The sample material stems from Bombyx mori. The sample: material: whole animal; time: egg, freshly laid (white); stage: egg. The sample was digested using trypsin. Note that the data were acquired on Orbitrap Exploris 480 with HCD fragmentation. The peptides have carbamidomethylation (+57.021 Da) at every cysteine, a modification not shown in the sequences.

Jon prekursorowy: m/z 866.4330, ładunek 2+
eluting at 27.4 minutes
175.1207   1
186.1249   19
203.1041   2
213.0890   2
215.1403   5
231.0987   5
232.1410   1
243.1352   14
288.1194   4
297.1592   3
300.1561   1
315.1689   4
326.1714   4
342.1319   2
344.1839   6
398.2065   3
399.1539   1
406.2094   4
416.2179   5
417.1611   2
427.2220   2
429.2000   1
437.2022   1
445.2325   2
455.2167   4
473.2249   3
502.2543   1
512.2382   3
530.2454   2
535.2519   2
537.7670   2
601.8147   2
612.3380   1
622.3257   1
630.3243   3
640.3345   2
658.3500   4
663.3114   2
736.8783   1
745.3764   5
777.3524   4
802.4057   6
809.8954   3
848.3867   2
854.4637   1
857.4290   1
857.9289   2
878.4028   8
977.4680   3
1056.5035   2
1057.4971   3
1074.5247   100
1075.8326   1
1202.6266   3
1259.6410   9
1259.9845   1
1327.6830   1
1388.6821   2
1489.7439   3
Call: IETEGKPVTNQESSGR
Conf.: almost certain, 99%
Could also be: none in contention
Precursor mass error: +4.6 ppm
Explained intensity: 91%
Bonds covered: 14 of 15
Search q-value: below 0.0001
Precursor neutral mass: 1730.851 Da
Matched peaks: 175.1207 y1, 186.1249 int. GK, 203.1041 int. ET-CO, 213.0890 int. ET-H2O, 215.1403 a2, 231.0987 int. ET, 232.1410 y2, 243.1352 b2, 288.1194 int. TEG, 297.1592 int. EGK-H2O, 315.1689 int. EGK, 326.1714 b3-H2O, 344.1839 b3, 406.2094 y4, 416.2179 int. TEGK, 417.1611 int. ETEG, 445.2325 a4, 455.2167 b4-H2O, 473.2249 b4, 502.2543 a5, 512.2382 b5-H2O, 530.2454 b5, 535.2519 y5, 537.7670 y10^2+, 601.8147 y11^2+, 630.3243 y12^2+, 640.3345 b6-H2O, 658.3500 b6, 663.3114 y6, 745.3764 y14^2+, 777.3524 y7, 809.8954 y15^2+, 854.4637 b8, 857.4290 prec-H2O^2+, 857.9289 prec-NH3^2+, 878.4028 y8, 977.4680 y9, 1056.5035 y10-H2O, 1057.4971 y10-NH3, 1074.5247 y10, 1202.6266 y11, 1259.6410 y12, 1388.6821 y13, 1489.7439 y14